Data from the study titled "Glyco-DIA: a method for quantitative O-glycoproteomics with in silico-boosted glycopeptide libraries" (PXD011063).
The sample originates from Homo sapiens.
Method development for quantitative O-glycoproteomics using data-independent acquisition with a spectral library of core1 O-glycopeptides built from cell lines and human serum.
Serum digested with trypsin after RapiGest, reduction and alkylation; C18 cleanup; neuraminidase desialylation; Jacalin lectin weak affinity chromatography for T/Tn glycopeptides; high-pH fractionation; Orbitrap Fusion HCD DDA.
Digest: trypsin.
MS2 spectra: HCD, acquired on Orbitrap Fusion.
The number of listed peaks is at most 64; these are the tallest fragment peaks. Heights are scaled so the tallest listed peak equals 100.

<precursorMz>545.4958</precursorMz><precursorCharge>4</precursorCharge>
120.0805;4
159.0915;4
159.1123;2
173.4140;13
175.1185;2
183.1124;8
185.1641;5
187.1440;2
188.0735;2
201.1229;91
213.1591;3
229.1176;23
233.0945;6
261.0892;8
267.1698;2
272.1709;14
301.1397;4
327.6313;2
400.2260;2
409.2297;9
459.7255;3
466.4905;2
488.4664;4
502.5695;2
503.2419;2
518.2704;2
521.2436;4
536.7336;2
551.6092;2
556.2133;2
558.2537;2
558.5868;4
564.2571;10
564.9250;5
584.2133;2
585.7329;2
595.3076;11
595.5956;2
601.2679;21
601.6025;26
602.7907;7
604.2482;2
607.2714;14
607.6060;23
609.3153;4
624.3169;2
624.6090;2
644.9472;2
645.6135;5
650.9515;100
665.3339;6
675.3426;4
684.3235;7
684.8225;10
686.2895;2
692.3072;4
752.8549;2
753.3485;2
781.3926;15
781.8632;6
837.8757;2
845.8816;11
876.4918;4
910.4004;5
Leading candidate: DLMEEGHYAQSHWWHPR 0.99
Formula: C98H131N29O27S; Calculated mass: 2177.9490 Da; Error: +2.3 ppm; Matched intensity: 69%; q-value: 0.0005; From protein: Isoform 4 of FAD synthase (FLAD1, Q8NFF5-4); Taxon: Homo sapiens; Neutral mass: 2177.954 Da; Order taken from the database: D1-L2, A9-Q10
Matched peaks:
* 175.1185 = y1
* 272.1709 = y2
* 409.2297 = y3
* 595.3076 = y4
* 781.3926 = y5
* 459.7255 = y6^2+
* 503.2419 = y7^2+
* 602.7907 = y9^2+
* 684.3235 = y10^2+
* 752.8549 = y11^2+
* 521.2436 = y12^3+
* 845.8816 = y13^2+
* 564.2571 = y13^3+
* 910.4004 = y14^2+
* 607.2714 = y14^3+
* 650.9515 = y15^3+
* 488.4664 = y15^4+
* 229.1176 = b2
* 201.1229 = a2
* 233.0945 = internal-ME-CO
* 261.0892 = internal-ME
* 159.0915 = immonium W
* 607.6060 = y14^3+ isotope
* 684.8225 = y10^2+ isotope